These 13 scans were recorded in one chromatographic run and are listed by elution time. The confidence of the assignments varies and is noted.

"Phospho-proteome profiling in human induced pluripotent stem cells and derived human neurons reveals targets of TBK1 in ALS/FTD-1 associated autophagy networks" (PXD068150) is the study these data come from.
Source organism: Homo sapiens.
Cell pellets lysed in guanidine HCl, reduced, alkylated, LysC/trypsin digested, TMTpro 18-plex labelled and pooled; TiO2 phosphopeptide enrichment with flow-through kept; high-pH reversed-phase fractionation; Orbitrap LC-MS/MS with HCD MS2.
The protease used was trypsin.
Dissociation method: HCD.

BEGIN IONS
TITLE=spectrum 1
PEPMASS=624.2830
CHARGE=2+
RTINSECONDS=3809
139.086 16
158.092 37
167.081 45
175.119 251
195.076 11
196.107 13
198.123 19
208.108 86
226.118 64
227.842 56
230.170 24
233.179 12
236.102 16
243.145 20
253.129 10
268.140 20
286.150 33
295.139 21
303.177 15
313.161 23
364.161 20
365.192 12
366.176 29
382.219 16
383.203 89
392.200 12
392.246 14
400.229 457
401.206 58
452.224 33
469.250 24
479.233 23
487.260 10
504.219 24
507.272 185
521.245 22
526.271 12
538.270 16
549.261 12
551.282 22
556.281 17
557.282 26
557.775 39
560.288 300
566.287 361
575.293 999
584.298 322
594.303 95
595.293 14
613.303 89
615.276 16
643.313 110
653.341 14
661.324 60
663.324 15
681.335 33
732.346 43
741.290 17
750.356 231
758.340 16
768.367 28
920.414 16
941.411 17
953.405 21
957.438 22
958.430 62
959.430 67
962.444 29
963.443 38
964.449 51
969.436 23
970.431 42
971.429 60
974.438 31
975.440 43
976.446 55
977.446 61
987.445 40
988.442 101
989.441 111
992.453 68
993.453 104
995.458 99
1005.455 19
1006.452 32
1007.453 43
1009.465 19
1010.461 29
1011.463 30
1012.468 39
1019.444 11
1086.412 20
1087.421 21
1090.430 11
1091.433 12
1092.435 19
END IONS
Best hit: (tmtpro)-SDSSS(ph)PQR
P(correct): 0.95
Not ruled out: none found
Elemental formula: C40[13C]7H80N13[15N]2O22P
Bonds covered: 7 of 7
Stretches of unproven order: none
Fragment ions:
ion	m/z
y1-NH3	158.09
y1	175.12
int(PQ-CO)	198.12
int(PQ)	226.12
y2-NH3	286.15
y2	303.18
y3-H2O	382.22
y3-NH3	383.20
b1	392.25
y3	400.23
y4-H3PO4	469.25
b2	507.27
y5-H3PO4	556.28
precursor-H3PO4^2	575.29
b3	594.30
precursor-H2O^2	615.28
y6-H3PO4	643.31
a4	653.34
b4-H2O	663.32
b4	681.34
y6	741.29
b5-H3PO4	750.36
y7-H3PO4	758.34

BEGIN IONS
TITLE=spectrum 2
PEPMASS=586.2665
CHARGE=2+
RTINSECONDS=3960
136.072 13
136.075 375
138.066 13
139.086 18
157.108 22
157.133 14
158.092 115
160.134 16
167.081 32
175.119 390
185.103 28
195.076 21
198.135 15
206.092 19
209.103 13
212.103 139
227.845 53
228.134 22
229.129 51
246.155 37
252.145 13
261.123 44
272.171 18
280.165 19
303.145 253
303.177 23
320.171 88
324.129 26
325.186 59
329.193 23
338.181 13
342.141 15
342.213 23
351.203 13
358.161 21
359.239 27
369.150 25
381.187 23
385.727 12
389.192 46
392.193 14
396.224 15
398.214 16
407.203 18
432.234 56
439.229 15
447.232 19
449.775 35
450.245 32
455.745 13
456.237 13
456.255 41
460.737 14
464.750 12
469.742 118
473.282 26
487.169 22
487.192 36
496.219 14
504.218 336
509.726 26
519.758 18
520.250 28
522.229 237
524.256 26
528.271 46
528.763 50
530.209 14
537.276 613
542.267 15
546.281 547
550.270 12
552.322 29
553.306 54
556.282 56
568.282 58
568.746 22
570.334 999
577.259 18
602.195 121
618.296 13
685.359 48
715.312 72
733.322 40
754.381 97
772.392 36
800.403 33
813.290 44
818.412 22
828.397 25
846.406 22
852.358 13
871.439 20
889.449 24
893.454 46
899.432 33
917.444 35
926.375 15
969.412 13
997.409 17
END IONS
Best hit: (ac)-GSHPT(ph)PGLQR
P(correct): 0.60
Not ruled out: (ac)-GS(ph)HPTPGLQR, probability 0.30
Too few site-determining ions to place the modification firmly.
Fragment ions for the leading candidate:
ion	m/z
y1-H2O	157.11
y1-NH3	158.09
y1	175.12
y2	303.18
b3	324.13
int(PGLQ)	396.22
y4-NH3	456.26
y4	473.28
b5-H3PO4	504.22
precursor-H3PO4^2	537.28
y5-NH3	553.31
y5	570.33
precursor-H2O^2	577.26
b5	602.20
b9-H3PO4	899.43
a9	969.41
b9	997.41

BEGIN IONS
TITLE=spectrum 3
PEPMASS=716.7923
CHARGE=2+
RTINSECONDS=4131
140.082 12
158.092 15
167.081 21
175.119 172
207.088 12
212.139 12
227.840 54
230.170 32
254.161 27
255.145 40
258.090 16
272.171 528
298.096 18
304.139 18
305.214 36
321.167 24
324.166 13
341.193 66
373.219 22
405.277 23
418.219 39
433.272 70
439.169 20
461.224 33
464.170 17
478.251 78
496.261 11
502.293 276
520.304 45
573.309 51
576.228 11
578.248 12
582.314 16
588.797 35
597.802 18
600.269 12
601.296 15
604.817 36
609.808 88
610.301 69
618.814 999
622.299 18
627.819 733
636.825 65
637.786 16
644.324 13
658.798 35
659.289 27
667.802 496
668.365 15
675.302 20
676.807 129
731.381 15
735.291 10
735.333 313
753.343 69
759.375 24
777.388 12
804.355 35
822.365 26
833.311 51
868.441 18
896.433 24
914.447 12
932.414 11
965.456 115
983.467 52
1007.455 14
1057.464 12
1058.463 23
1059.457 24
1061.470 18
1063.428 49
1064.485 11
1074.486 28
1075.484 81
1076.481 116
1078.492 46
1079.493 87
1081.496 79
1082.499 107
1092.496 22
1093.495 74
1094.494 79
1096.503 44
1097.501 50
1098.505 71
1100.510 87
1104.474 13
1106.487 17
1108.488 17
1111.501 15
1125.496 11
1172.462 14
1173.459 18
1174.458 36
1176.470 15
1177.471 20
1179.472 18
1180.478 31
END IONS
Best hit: (tmtpro)-QS(ph)PC(cam)HS(ph)PR
P(correct): 0.99
Not ruled out: none found
Elemental formula: C46[13C]7H88N16[15N]2O22P2S
Bonds covered: 6 of 7
Stretches of unproven order: P3-C4
Fragment ions:
ion	m/z
y1-NH3	158.09
y1	175.12
y2-H2O	254.16
y2-NH3	255.15
y2	272.17
intact tag	305.21
y3-H3PO4	341.19
a1	405.28
b1	433.27
y3	439.17
y4-H3PO4	478.25
b2-H3PO4	502.29
y4	576.23
b2	600.27
precursor-H3PO4^2	667.80
y6-H3PO4	735.33
b4-H3PO4	759.38
y6	833.31
b5-H3PO4	896.43
b6-H3PO4	1063.43

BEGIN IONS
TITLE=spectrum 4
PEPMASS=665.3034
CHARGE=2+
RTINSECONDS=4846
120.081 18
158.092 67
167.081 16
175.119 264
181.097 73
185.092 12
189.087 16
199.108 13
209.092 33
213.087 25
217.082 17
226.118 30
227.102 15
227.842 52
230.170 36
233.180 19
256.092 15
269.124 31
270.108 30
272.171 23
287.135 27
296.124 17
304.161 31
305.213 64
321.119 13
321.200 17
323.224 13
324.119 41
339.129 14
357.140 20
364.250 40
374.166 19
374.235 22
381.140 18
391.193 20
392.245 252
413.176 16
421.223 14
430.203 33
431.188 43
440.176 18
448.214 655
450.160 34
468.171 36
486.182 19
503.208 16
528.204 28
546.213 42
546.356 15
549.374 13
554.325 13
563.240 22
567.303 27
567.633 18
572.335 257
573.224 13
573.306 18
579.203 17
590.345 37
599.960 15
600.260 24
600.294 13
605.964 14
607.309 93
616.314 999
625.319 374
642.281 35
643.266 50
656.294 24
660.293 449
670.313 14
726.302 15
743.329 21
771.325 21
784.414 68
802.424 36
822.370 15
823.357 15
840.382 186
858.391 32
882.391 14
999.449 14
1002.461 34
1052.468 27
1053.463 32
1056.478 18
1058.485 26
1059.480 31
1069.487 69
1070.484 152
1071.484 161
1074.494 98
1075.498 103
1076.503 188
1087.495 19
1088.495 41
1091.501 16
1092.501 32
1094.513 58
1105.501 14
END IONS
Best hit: (tmtpro)-SPT(ph)PDGSER
P(correct): 0.98
Not ruled out: none found
Elemental formula: C45[13C]7H86N13[15N]2O23P
Bonds covered: 7 of 8
Stretches of unproven order: P2-T3
Fragment ions:
ion	m/z
y1-NH3	158.09
y1	175.12
int(PD-CO)	185.09
int(SE-CO)	189.09
int(PD)	213.09
int(SE)	217.08
int(PDG)	270.11
y2-NH3	287.14
y2	304.16
intact tag	305.21
int(PDGS)	357.14
a1	364.25
y3-NH3	374.17
y3	391.19
b1	392.25
y4-H2O	430.20
y4-NH3	431.19
y4	448.21
int(PDGSE)	486.18
y5-NH3	546.21
y5	563.24
b3-H3PO4	572.34
precursor-H3PO4^2	616.31
y6-H2O	642.28
y6-NH3	643.27
precursor-H2O^2	656.29
y6	660.29
b3	670.31
y7-H3PO4	743.33
b5-H3PO4	784.41
y8-H3PO4	840.38
b5	882.39

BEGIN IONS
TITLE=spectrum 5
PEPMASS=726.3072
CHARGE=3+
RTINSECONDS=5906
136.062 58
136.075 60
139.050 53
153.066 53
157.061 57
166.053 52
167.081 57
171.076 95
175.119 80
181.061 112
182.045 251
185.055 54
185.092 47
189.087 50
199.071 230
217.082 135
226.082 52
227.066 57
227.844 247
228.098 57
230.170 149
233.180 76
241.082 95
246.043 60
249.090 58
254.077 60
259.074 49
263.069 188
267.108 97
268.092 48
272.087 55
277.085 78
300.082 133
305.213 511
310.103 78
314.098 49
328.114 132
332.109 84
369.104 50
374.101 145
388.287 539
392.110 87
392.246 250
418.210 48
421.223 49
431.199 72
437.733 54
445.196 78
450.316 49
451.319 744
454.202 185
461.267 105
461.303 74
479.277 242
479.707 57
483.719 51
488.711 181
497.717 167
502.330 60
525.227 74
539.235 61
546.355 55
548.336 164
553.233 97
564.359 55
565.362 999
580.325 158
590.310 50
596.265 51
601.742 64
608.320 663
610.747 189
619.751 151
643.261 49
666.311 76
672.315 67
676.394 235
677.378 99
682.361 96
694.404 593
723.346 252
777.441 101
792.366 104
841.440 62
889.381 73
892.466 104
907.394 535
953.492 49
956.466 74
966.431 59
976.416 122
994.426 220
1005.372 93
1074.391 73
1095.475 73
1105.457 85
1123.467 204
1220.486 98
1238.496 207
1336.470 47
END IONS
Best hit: (tmtpro)-SSEDS(ph)DSEDM(ox)ENK(tmtpro)
P(correct): 0.99
Not ruled out: none found
Elemental formula: C70[13C]14H136N17[15N]4O41PS
Bonds covered: 10 of 12
Stretches of unproven order: S5-D6, S7-E8
Fragment ions:
ion	m/z
int(SE-CO)	189.09
int(SE-H2O)	199.07
int(SE)	217.08
int(M(ox)E-CO)	249.09
int(M(ox)E-H2O)	259.07
int(DM(ox))	263.07
int(M(ox)E)	277.09
intact tag	305.21
int(SED-H2O)	314.10
int(SED)	332.11
int(EDM(ox)-H2O)	374.10
int(EDM(ox))	392.11
b1	392.25
y4^2	421.22
y1	451.32
b2-H2O	461.27
b2	479.28
y2-NH3	548.34
y2	565.36
a3	580.33
b3-H2O	590.31
b3	608.32
y3-H2O	676.39
y3-NH3	677.38
y3	694.40
b4	723.35
y4-CH4SO	777.44
b5-H3PO4	792.37
y4	841.44
y5-CH4SO	892.47
b6-H3PO4	907.39
y5	956.47
b7-H3PO4	994.43
b6	1005.37
b7-H2O	1074.39
b8-H3PO4	1123.47
b9-H3PO4	1238.50
b9	1336.47

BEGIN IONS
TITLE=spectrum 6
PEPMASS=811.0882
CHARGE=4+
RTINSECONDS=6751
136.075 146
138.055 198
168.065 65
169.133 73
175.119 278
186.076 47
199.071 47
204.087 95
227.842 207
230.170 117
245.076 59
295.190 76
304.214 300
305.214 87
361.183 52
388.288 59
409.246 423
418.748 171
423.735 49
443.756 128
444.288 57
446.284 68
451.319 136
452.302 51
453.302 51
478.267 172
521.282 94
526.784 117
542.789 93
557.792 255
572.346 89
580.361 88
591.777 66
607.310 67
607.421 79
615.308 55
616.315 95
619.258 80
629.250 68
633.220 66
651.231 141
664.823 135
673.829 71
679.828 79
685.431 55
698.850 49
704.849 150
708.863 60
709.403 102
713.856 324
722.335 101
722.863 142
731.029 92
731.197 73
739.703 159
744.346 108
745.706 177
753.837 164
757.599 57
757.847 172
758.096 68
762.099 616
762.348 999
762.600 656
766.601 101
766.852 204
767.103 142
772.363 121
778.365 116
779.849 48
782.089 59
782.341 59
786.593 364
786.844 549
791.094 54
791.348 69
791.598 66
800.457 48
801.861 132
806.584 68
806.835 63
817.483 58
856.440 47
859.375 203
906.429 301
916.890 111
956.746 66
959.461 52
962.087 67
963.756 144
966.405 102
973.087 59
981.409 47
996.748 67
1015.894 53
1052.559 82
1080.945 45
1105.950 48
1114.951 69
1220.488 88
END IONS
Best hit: (tmtpro)-RQIDS(ph)S(ph)EEDDDEEDYDNDK(tmtpro)R
P(correct): 0.99
Not ruled out: none found
Elemental formula: C112[13C]14H197N31[15N]4O60P2
Bonds covered: 13 of 19
Stretches of unproven order: R1-Q2, I3-D4, S5-E7, Y15-D16, N17-D18
Fragment ions:
ion	m/z
imm Y	136.08
y1	175.12
b2^2	295.19
y2^2	304.21
intact tag	305.21
b4^2	409.25
y4^2	418.75
b5-H3PO4^2	443.76
y6^2	557.79
b2-NH3	572.35
b7-H3PO4^2	591.78
y2	607.42
y7^2	615.31
y8^2	679.83
b3-NH3	685.43
y9^2	744.35
precursor-H3PO4^4	786.59
precursor-H3PO4^4 isotope	786.84
b4-NH3	800.46
y10^2	801.86
precursor-H2O^4	806.58
precursor-NH3^4	806.84
b4	817.48
y11^2	859.38
y12^2	916.89
y13^2	981.41

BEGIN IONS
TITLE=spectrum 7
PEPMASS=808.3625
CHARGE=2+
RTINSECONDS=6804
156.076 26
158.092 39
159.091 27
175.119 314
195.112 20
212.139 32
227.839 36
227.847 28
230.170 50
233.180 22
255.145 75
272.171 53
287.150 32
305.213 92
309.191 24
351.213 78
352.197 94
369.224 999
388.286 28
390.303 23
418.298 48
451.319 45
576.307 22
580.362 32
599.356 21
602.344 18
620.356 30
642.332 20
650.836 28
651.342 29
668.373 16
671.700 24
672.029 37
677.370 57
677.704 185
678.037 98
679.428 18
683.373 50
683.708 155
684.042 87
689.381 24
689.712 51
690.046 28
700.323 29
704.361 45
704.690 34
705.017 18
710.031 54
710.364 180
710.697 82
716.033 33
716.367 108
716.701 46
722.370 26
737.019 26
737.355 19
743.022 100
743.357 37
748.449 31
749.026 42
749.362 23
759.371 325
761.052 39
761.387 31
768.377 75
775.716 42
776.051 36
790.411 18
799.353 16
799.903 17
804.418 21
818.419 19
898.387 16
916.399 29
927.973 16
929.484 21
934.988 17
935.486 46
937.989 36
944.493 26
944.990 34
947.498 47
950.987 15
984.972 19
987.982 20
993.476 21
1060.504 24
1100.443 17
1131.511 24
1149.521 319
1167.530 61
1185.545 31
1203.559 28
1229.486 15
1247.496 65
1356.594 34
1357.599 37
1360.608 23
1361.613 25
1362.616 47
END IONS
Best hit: (tmtpro)-ISDS(ph)ESEDPPR
P(correct): 0.95
Not ruled out: (tmtpro)-IS(ph)DSESEDPPR, probability 0.05
Too few site-determining ions to place the modification firmly.
Elemental formula: C57[13C]7H104N15[15N]2O29P
Bonds covered: 6 of 10
Stretches of unproven order: S2-D3, S4-E5, S6-D8
Fragment ions for the leading candidate:
ion	m/z
y1-NH3	158.09
y1	175.12
int(PP)	195.11
y2-NH3	255.15
y2	272.17
intact tag	305.21
y3-H2O	351.21
y3-NH3	352.20
y3	369.22
a1	390.30
b1	418.30
b3-H2O	602.34
b3	620.36
b4-H3PO4	689.38
y6	700.32
precursor-H3PO4^2	759.37
precursor-H2O^2	799.35
b5-H3PO4	818.42
b5-H2O	898.39
b5	916.40
y10-H3PO4	1100.44
b8-H3PO4	1149.52
b8-H2O	1229.49
b8	1247.50

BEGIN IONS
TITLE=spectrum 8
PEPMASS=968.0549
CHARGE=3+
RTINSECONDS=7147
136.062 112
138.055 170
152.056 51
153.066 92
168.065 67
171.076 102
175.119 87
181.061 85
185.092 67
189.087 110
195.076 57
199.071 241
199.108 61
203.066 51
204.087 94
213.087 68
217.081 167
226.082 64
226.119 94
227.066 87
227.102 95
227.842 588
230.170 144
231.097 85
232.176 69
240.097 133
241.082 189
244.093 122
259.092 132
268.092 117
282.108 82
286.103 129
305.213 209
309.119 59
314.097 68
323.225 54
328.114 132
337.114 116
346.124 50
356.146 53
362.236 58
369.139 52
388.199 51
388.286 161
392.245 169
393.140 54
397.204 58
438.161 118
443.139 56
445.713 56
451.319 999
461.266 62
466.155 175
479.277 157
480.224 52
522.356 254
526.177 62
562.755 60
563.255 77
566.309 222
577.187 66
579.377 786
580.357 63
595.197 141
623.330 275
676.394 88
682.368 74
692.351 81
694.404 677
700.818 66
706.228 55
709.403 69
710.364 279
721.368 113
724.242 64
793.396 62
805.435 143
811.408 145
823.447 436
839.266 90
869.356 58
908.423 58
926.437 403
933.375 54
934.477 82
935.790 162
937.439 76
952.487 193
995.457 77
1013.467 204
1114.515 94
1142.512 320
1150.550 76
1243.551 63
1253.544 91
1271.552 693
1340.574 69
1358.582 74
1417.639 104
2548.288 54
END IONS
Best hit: (tmtpro)-SSSGSTDSEEST(ph)DS(ph)EEEDGAK(tmtpro)
P(correct): 0.80
Not ruled out: (tmtpro)-SSSGSTDSEES(ph)TDS(ph)EEEDGAK(tmtpro), probability 0.15
Too few site-determining ions to place the modification firmly.
Fragment ions for the leading candidate:
ion	m/z
int(ST-H2O)	171.08
int(ST)	189.09
int(TD-H2O)	199.07
int(DS)	203.07
int(TD)	217.08
int(EE-CO)	231.10
int(EE-H2O)	241.08
int(DGA)	244.09
int(EE)	259.09
intact tag	305.21
int(SEE-H2O)	328.11
int(SEE)	346.12
b1	392.25
y1	451.32
b2-H2O	461.27
b2	479.28
y2	522.36
b3	566.31
y3	579.38
b4	623.33
y4-H2O	676.39
a5	682.37
b5-H2O	692.35
y4	694.40
b5	710.36
b6-H2O	793.40
y5-H2O	805.44
b6	811.41
y5	823.45
b7-H2O	908.42
b7	926.44
y6-H2O	934.48
y6	952.49
b8-H2O	995.46
b8	1013.47
a9	1114.52
b9	1142.51
y8-H3PO4	1150.55
a10	1243.55
b10-H2O	1253.54
b10	1271.55
b11-H2O	1340.57
b11	1358.58

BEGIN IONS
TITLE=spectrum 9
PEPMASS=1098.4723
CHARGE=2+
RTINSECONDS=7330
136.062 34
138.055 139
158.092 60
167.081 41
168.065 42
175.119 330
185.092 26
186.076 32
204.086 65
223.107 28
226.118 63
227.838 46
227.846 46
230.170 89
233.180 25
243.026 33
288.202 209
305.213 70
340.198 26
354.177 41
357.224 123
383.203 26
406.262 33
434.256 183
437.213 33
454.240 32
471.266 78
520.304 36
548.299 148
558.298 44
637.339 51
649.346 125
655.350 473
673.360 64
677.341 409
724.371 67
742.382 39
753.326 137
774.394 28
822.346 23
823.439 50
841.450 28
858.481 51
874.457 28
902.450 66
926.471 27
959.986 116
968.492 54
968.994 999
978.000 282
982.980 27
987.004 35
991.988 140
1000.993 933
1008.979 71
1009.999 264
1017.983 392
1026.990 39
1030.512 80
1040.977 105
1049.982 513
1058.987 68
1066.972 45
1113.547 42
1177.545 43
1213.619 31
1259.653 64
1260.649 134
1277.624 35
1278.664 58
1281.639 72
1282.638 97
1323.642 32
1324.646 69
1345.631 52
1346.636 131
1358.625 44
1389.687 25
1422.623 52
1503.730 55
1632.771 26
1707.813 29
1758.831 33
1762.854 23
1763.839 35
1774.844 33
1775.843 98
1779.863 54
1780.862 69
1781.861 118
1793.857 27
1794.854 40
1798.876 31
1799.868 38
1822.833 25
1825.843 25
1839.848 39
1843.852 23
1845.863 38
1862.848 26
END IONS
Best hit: (tmtpro)-ENEPQQM(ox)VS(ph)PSNS(ph)LR
P(correct): 0.99
Not ruled out: none found
Elemental formula: C77[13C]7H141N23[15N]2O37P2S
Bonds covered: 10 of 14
Stretches of unproven order: V8-S9, P10-S13
Fragment ions:
ion	m/z
y1-NH3	158.09
y1	175.12
y2	288.20
intact tag	305.21
int(PQQ)	354.18
y3-H3PO4	357.22
a1	406.26
b1	434.26
y4-H3PO4	471.27
a2	520.30
b2	548.30
y5-H3PO4	558.30
a3	649.35
y6-H3PO4	655.35
b3	677.34
y6	753.33
b4	774.39
y7-H3PO4	822.35
a5	874.46
b5	902.45
b6	1030.51
b7-CH4SO	1113.55
b7	1177.55
b9-H3PO4	1345.63

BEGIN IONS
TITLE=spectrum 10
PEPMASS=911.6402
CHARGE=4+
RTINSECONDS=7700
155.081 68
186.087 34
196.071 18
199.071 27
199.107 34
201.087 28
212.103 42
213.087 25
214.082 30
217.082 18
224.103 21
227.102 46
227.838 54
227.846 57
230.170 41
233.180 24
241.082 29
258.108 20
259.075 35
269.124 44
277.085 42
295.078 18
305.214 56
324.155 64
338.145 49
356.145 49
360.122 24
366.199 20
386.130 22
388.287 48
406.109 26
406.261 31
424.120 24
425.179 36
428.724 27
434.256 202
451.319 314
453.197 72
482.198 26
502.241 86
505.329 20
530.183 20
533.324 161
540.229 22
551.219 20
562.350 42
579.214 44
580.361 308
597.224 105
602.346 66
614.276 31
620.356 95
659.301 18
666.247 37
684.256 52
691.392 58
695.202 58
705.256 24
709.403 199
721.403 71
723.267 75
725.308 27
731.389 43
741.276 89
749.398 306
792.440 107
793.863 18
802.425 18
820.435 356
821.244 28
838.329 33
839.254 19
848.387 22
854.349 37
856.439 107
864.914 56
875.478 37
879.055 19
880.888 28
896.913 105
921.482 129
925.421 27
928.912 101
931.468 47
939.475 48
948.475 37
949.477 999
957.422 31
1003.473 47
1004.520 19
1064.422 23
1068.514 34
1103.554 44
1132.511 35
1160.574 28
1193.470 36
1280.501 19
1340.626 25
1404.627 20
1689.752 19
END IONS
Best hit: (tmtpro)-EVSEAEPGGGS(ph)SGDSGPPEESGQEM(ox)M(ox)EEK(tmtpro)
P(correct): 0.40
Not ruled out: (tmtpro)-EVSEAEPGGGSS(ph)GDSGPPEESGQEM(ox)M(ox)EEK(tmtpro), probability 0.30; (tmtpro)-EVSEAEPGGGSSGDS(ph)GPPEESGQEM(ox)M(ox)EEK(tmtpro), probability 0.30
Too few site-determining ions to place the modification firmly.
Fragment ions for the leading candidate:
ion	m/z
int(PG)	155.08
int(GQ)	186.09
int(SE-H2O)	199.07
int(EP-CO)	199.11
int(EA)	201.09
int(PGG)	212.10
int(SE)	217.08
int(EP)	227.10
int(QE)	258.11
int(EM(ox)-H2O)	259.08
int(PGGG)	269.12
int(EM(ox))	277.09
int(M(ox)M(ox))	295.08
intact tag	305.21
int(PPE)	324.16
int(PEE)	356.15
int(EM(ox)M(ox)-H2O)	406.11
a1	406.26
int(EM(ox)M(ox))	424.12
y4^2	428.72
b1	434.26
y1	451.32
int(PPEE)	453.20
y5^2	502.24
a2	505.33
b2	533.32
int(PPEES)	540.23
y2-H2O	562.35
y2	580.36
b3-H2O	602.35
b3	620.36
y8^2	659.30
y3-H2O	691.39
y3	709.40
a4	721.40
b4-H2O	731.39
b4	749.40
a5	792.44
b5-H2O	802.43
b5	820.44
y4	856.44
y13-CH4SO^2	896.91
a6	921.48
y14-CH4SO^2	925.42
y13^2	928.91
b6-H2O	931.47
y5-CH4SO	939.48
b6	949.48
y14^2	957.42
y5	1003.47
y6-CH4SO	1068.51
b8	1103.55
y6	1132.51
b9	1160.57
y9-CH4SO	1340.63
y9	1404.63
b16-H3PO4	1689.75

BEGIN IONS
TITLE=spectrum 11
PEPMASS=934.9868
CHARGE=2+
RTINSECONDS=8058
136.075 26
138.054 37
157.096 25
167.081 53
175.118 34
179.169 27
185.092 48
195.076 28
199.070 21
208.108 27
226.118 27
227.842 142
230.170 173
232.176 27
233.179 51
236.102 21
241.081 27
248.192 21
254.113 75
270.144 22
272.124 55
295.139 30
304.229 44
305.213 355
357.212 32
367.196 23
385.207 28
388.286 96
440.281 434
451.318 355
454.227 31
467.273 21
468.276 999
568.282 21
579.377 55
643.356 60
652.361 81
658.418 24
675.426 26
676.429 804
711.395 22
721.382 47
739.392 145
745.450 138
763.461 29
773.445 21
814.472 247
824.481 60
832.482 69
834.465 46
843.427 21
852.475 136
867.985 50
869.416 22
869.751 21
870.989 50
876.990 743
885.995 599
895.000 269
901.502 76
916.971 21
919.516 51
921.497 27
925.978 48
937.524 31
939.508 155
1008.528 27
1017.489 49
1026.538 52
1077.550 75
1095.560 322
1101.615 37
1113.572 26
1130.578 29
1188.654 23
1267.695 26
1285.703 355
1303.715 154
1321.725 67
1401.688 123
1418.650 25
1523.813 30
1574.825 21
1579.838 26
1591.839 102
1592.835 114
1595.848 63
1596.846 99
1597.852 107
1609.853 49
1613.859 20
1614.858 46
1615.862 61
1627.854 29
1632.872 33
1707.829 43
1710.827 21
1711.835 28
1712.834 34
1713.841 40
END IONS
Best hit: (tmtpro)-YPSSISSS(ph)PQK(tmtpro)
P(correct): 0.99
Not ruled out: none found
Elemental formula: C67[13C]14H132N15[15N]4O28P
Bonds covered: 9 of 10
Stretches of unproven order: P2-S3
Fragment ions:
ion	m/z
imm Y	136.08
int(PS-CO)	157.10
int(PS-H2O)	167.08
int(PS)	185.09
int(PQ)	226.12
int(PSS-H2O)	254.11
int(PSS)	272.12
intact tag	305.21
int(PSSI)	385.21
a1	440.28
y1	451.32
b1	468.28
y2	579.38
b3	652.36
y3-H2O	658.42
y3	676.43
a4	711.40
b4-H2O	721.38
b4	739.39
y4-H3PO4	745.45
a5	824.48
y5-H3PO4	832.48
b5-H2O	834.47
y4	843.43
b5	852.48
precursor-H3PO4^2	886.00
y6-H3PO4	919.52
b6-H2O	921.50
precursor-H2O^2	925.98
b6	939.51
b7-H2O	1008.53
y6	1017.49
b7	1026.54
b8-H3PO4	1095.56
y7	1130.58
y10-H3PO4	1303.72
y10	1401.69
b10	1418.65

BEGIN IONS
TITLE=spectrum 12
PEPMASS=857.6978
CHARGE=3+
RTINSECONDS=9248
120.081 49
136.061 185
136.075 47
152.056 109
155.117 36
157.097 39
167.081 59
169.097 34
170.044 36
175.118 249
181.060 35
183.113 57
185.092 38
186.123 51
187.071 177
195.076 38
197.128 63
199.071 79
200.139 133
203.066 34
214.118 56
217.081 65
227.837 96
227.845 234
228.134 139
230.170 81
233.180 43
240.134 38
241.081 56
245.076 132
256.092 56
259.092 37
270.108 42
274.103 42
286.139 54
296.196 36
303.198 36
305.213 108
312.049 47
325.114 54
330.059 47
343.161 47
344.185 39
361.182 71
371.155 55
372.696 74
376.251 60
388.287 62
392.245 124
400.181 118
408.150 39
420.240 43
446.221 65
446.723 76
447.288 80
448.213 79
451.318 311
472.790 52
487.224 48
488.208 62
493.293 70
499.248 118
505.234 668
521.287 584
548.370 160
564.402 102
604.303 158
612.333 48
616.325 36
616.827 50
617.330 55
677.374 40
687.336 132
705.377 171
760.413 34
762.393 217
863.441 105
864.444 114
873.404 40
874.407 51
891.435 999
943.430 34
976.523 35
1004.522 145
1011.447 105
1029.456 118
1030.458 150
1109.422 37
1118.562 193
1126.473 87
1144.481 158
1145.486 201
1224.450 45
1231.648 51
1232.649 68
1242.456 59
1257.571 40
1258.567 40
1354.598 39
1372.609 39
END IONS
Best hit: (tmtpro)-SEPSGEINIDSS(ph)GET(ph)VGSGER
P(correct): 0.55
Not ruled out: (tmtpro)-SEPSGEINIDS(ph)SGET(ph)VGSGER, probability 0.40
Too few site-determining ions to place the modification firmly.
Fragment ions for the leading candidate:
ion	m/z
int(VG)	157.10
int(PS-H2O)	167.08
y1	175.12
int(PS)	185.09
int(GE)	187.07
int(IN-CO)	200.14
int(DS)	203.07
int(IN)	228.13
int(SGE-H2O)	256.09
int(SGE)	274.10
intact tag	305.21
int(NID)	343.16
y3	361.18
int(EPSG)	371.16
b1	392.25
y4	448.21
y5-H2O	487.22
y5-NH3	488.21
a2	493.29
y5	505.23
b2	521.29
y6	604.30
a4	677.37
y7-H3PO4	687.34
b4	705.38
b5	762.39
a6	863.44
a6 isotope	864.44
y9-H3PO4	873.40
b6	891.44
a7	976.52
b7	1004.52
b8	1118.56
b9	1231.65
b9 isotope	1232.65
y12-H3PO4	1242.46

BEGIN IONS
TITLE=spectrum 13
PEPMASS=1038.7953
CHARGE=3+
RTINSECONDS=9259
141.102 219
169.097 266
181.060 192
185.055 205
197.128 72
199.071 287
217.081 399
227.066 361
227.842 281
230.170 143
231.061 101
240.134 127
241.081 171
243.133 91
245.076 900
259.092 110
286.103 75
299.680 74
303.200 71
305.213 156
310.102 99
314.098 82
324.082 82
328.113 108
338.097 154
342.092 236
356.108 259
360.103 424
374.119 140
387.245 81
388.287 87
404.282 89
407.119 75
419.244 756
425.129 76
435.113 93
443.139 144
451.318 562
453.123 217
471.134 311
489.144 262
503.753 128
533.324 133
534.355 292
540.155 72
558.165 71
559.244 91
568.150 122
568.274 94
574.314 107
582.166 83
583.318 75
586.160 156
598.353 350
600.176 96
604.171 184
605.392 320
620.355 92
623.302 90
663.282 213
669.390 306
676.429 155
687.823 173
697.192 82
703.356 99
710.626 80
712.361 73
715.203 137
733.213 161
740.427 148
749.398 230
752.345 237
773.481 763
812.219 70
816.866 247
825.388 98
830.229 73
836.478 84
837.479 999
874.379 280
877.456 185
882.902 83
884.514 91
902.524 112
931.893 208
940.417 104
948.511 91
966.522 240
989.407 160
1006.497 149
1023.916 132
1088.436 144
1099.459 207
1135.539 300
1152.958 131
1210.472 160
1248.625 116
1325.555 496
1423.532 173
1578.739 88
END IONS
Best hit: (tmtpro)-VESEQEELGSGEIPEGPQEEGEES(ph)R
P(correct): 0.90
Not ruled out: none found
Elemental formula: C118[13C]7H198N31[15N]2O57P
Bonds covered: 10 of 24
Stretches of unproven order: G9-E12, P14-R25
Fragment ions:
ion	m/z
intact tag	305.21
b1	404.28
b2	533.32
y5-H3PO4	559.24
b3	620.36
y12-H3PO4^2	663.28
b4	749.40
b5	877.46
b6	1006.50
y10-H3PO4	1099.46
b7	1135.54
b8	1248.63
y12-H3PO4	1325.56
y12	1423.53
b12	1578.74